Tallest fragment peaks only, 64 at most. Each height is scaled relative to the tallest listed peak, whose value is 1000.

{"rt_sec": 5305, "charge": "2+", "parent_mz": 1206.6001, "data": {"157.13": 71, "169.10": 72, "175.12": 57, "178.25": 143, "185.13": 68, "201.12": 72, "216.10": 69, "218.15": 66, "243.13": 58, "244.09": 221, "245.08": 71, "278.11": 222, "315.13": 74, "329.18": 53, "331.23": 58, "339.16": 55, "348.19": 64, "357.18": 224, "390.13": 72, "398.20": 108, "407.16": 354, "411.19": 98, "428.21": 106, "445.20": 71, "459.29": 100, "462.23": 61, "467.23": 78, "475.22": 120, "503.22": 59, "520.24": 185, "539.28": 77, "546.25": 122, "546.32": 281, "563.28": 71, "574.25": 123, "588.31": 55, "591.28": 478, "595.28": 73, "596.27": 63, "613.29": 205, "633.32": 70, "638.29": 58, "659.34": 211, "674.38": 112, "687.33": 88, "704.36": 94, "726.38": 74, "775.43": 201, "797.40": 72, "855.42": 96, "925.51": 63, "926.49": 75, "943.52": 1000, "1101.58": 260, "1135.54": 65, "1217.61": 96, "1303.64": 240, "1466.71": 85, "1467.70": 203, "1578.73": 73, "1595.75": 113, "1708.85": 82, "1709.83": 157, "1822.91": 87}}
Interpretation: ALYNEIIEYSDGTPATQSQLAK [high, 99%]
Theoretical neutral mass: 2411.1856 Da
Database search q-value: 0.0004
Observed mass: 2411.186 Da
Cleavage: one end was not made by the enzyme
Residues the ladder does not order: A1-L2, S10-D11, G12-T13, P14-A15, A21-K22
Fragment matches:
  157.13 a2
  169.10 internal PA
  185.13 b2
  201.12 y2-NH3
  216.10 internal QS
  218.15 y2
  243.13 internal EI
  244.09 internal NE
  278.11 internal YN
  329.18 internal SQL
  331.23 y3
  339.16 internal NEI-H2O
  348.19 b3
  357.18 internal NEI
  398.20 internal PATQ
  407.16 internal YNE
  445.20 b4-NH3
  459.29 y4
  462.23 b4
  520.24 internal LYNE
  546.32 y5
  563.28 a5
  574.25 b5-NH3
  591.28 b5
  613.29 internal PATQSQ
  674.38 y6
  687.33 b6-NH3
  704.36 b6
  775.43 y7
  925.51 y9-H2O
  926.49 y9-NH3
  943.52 y9
  1101.58 y11
  1303.64 y13
  1466.71 y14
  1578.73 y15-NH3
  1595.75 y15
  1708.85 y16

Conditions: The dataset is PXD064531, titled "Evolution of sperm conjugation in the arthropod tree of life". Conditions of this sample: organism: Cuerna striata; material: spermatostyles (pooled from several males); extract: SDS-PAGE gel slice, in-gel tryptic digest; fraction: gel slice 3. Peptides were produced with trypsin as the protease. Instrument used: Orbitrap Fusion Lumos.